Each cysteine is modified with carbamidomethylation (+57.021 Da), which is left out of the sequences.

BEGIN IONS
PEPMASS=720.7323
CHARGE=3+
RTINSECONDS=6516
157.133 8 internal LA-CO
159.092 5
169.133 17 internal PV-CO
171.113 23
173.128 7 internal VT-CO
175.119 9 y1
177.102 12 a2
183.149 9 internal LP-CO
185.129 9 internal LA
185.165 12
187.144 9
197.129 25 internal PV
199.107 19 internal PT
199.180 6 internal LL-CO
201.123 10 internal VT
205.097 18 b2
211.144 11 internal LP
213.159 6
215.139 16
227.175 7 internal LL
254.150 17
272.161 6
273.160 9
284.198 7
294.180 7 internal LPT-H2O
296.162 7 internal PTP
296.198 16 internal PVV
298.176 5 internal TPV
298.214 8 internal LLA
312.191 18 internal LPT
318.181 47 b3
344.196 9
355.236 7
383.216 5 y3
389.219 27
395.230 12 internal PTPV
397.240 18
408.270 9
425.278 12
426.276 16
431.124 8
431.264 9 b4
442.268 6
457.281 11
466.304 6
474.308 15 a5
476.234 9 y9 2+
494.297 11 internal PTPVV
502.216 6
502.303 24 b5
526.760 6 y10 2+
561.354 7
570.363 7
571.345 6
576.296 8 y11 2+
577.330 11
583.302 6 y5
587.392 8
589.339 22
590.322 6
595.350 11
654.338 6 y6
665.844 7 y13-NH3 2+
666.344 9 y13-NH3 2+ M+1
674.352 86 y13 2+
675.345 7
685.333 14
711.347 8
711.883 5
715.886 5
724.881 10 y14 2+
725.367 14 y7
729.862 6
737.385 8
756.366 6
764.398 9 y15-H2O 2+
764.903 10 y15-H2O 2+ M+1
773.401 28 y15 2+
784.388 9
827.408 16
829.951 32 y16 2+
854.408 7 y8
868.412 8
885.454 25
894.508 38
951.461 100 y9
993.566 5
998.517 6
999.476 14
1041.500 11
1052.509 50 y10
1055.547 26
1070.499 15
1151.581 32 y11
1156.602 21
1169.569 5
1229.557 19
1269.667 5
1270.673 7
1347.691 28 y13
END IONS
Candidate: GFLLALPTPVVTPEAAAEAHR (99%)
Mods: none; Precursor error: +0.5 ppm; Matched intensity: 57%; Backbone bonds with an ion: 16 of 20
Likely interfering peptide: VALTGLTVAEYFR/2 at m/z 720.39, with b2 171.113, b3 284.198, b5 442.268, y5 685.333, y9 1055.547, y10 1156.602

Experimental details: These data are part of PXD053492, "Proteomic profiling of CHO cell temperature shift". In terms of species, the sample is from Cricetulus griseus. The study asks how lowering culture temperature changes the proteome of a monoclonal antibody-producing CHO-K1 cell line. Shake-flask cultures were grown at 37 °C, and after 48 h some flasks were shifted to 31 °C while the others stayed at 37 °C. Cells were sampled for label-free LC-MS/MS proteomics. The protease here was trypsin. The spectra come from Orbitrap Eclipse, and fragmentation was by HCD.